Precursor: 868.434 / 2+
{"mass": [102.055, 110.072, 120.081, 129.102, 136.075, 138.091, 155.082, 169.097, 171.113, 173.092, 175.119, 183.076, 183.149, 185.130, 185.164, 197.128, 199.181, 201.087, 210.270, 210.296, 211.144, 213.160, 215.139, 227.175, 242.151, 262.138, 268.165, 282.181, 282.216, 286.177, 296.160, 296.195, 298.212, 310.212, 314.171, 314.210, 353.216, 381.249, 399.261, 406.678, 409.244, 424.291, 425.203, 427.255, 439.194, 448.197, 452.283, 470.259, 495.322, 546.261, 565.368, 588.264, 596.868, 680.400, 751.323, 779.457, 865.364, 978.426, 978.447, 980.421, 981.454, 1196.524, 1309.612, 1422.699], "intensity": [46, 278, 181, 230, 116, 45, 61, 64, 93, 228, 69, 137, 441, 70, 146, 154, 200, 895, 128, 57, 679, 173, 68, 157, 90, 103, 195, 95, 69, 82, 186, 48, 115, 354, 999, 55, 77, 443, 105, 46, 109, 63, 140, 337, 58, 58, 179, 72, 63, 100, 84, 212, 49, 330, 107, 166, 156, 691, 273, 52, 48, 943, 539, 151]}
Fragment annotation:
- a1, 102.055
- y1-H2O, 129.102
- immonium Y, 136.075
- a2, 173.092
- b2-H2O, 183.076
- int. AL, 185.130
- int. LL-CO, 199.181
- b2, 201.087
- int. LL, 227.175
- y2, 262.138
- a3, 286.177
- b3-H2O, 296.160
- int. LLS-H2O, 296.195
- int. ALL, 298.212
- b3, 314.171
- int. LLS, 314.210
- a4, 399.261
- b4-H2O, 409.244
- y3, 425.203
- b4, 427.255
- y4, 588.264
- y5, 751.323
- y6, 865.364
- y7, 978.447
- y9, 1196.524
- y10, 1309.612
- y11, 1422.699
ID: EALLLSMLNYYYDK
Match probability: 99%
Lower-ranked matches: nothing close
Modified residues: none
Formula: C81H122N16O24S
Share of listed intensity explained: 53%
Bonds covered: 10 of 13
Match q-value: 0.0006
Source protein: Uncharacterized HTH-type transcriptional regulator YuxN (yuxN, P40950)
Protein positions: 48-61
Organism: Bacillus subtilis
Measured neutral mass: 1734.853 Da

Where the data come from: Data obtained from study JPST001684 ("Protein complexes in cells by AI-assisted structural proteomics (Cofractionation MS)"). Source organism: Bacillus subtilis subsp. subtilis str. 168. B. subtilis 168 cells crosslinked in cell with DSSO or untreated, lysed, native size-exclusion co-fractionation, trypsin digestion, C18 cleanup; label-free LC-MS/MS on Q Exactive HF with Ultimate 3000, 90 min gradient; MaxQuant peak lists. Protein digestion was performed with trypsin.